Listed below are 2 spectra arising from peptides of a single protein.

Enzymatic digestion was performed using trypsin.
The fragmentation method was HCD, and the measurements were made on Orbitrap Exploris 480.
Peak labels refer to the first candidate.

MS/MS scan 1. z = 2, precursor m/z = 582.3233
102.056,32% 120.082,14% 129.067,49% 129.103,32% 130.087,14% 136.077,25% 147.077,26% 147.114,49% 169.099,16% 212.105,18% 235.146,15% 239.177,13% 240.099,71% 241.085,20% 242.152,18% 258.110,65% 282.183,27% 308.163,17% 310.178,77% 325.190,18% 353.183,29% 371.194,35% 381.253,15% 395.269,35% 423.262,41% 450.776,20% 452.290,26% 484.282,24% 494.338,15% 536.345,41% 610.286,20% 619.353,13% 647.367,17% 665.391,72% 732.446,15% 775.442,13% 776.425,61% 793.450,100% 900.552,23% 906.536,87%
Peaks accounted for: y1 +K (147.114), y2 +Y (310.178), y3 +L (423.262), y4 +L (536.345), y5 +E (665.391), y6 +Q (793.450), y7 +I (906.536), b2 +EQ (258.110), b3 +I (371.194), y1-18 (129.103), y1-17 (130.087), y6-18 (775.442), y6-17 (776.425), b2-18 (240.099), b2-17 (241.085), b3-18 (353.183), b5-18 (610.286), a1 (102.056), internal-QI (242.152), internal-IQEL (484.282), Y immonium (136.077)
Ranked matches: {"EQIQELLYK": "confident"}

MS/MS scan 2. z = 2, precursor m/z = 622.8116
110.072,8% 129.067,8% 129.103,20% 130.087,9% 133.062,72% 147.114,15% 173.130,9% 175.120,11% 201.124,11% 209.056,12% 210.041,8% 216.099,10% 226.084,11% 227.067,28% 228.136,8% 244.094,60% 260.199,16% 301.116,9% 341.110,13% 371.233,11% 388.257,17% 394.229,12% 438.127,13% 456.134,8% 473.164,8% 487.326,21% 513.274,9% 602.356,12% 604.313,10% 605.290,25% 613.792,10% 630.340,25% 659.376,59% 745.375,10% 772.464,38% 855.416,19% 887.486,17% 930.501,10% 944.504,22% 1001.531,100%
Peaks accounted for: y1 +K (147.114), y2 +I (260.199), y3 +Q (388.257), y4 +V (487.326), y5 +D (602.356), y6 +G (659.376), y7 +L (772.464), y8 +D (887.486), y9 +G (944.504), y10 +G (1001.531), b2 +DQ (244.094), b3 +G (301.116), b5 +GD (473.164), y1-18 (129.103), y1-17 (130.087), y3-17 (371.233), b2-18 (226.084), b2-17 (227.067), b4-17 (341.110), b5-17 (456.134), a2 (216.099), internal-VQ (228.136)
Ranked matches: {"DQGGDLGDVQIK": "confident"}

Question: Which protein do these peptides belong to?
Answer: Peptidylprolyl isomerase (C3Y92_09950, A0A4P6I182, Solidesulfovibrio carbinolicus).

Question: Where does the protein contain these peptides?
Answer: DQGGDLGDVQIK (226-237), EQIQELLYK (298-306).

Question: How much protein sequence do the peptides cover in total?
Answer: 21 of its 330 residues (6%).